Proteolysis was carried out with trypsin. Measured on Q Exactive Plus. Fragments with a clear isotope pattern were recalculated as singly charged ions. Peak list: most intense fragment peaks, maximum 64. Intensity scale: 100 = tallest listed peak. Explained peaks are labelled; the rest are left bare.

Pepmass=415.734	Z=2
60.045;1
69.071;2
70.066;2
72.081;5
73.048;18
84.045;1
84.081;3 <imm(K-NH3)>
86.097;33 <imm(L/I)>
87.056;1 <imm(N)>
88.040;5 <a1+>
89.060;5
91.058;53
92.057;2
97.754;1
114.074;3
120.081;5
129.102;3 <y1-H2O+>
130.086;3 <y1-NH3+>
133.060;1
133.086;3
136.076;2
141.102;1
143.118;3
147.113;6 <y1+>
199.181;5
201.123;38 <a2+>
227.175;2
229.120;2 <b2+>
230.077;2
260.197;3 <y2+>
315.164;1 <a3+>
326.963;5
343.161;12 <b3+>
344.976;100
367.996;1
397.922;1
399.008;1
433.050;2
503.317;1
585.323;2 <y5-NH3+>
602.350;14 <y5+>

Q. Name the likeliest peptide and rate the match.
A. DINDLIK
Probability: 90%

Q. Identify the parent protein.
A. DUF3347 domain-containing protein (Fjoh_3067, A5FFC9), residues 114 to 120.

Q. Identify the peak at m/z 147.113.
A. The peak at m/z 147.113 comes from y1+, that is, the last residue (K), charge 1+.

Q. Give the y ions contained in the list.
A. y1, y2 and y5.